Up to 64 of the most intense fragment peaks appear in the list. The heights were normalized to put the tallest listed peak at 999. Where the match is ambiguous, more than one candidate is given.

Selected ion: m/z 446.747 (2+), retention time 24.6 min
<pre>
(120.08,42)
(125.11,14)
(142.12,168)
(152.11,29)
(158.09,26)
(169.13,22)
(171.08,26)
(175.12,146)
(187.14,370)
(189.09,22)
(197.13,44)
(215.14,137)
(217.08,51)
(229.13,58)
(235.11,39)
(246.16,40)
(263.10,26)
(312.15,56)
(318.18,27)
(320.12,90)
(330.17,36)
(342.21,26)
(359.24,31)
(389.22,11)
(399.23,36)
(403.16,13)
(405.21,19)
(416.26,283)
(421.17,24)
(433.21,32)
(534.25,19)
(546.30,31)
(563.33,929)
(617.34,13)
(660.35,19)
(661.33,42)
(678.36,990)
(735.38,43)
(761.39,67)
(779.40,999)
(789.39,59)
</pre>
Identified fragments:
175.12 y1+ +R
246.16 y2+ +A
359.24 y3+ +L
416.26 y4+ +G
563.33 y5+ +F
678.36 y6+ +D
779.40 y7+ +T
215.14 b2+ +IT
330.17 b3+ +D
534.25 b5+ +FG
158.09 y1-NH3+
229.13 y2-NH3+
342.21 y3-NH3+
399.23 y4-NH3+
546.30 y5-NH3+
660.35 y6-H2O+
661.33 y6-NH3+
761.39 y7-H2O+
197.13 b2-H2O+
312.15 b3-H2O+
187.14 a2+
189.09 int TD-CO
217.08 int TD
235.11 int DF-CO
263.10 int DF
318.18 int FGL
320.12 int DFG
389.22 int FGLA
421.17 int TDFG
433.21 int DFGL
120.08 imm. F
Candidate: ITDFGLAR
Match probability: 99%
Formula: C40H65N11O12
Calculated mass: 891.4814 Da
Intensity explained: 92%
Cleavages seen: 7 of 7
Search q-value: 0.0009
Precursor neutral mass: 891.479 Da
Stretches of unproven order: none

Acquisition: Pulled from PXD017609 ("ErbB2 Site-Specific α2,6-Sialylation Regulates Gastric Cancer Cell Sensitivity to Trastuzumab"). The sample was prepared from Homo sapiens. The sample: material: ErbB2 immunoprecipitate, gel band. Cleavage enzyme: trypsin. Fragmentation: HCD; instrument: Orbitrap Fusion.